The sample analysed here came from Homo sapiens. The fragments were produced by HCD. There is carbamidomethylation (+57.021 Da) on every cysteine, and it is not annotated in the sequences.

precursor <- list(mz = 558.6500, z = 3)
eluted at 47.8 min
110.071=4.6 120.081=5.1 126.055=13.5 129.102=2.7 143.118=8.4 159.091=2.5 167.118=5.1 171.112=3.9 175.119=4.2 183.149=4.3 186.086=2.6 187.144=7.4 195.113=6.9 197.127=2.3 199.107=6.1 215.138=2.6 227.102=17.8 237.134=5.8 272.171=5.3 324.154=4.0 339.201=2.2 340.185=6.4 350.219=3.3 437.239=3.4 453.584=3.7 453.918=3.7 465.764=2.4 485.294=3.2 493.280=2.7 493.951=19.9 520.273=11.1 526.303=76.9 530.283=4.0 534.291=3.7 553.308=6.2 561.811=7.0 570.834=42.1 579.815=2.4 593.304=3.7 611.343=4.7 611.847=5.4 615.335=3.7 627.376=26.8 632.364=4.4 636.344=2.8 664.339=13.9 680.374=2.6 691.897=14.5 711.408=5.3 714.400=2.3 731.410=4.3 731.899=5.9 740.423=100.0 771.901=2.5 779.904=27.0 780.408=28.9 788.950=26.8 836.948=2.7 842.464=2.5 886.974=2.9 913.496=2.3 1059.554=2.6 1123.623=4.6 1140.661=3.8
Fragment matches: 120.08 = imm F, 167.12 = a2, 175.12 = y1, 195.11 = b2, 199.11 = PE-CO internal, 227.10 = PE internal, 272.17 = y2, 324.15 = PPE internal, 340.19 = PEL internal, 437.24 = PPEL internal, 465.76 = y8++, 485.29 = y4, 493.95 = y13+++, 526.30 = y14+++, 534.29 = b5, 570.83 = y10++, 615.34 = y5-NH3, 627.38 = y11++, 632.36 = y5, 691.90 = y12++, 714.40 = y6-NH3, 740.42 = y13++, 788.95 = y14++, 842.46 = y7-NH3, 913.50 = y8-NH3, 1140.66 = y10
ID: PPPELPLAQVFGRPR
Certainty: 90%
Modifications: none | Chemical formula: C78H124N22O19 | Calculated monoisotopic mass: 1672.9413 Da | Precursor error: -7.8 ppm | Backbone bonds with an ion: 10 of 14 | Organism: Homo sapiens | Neutral mass: 1672.928 Da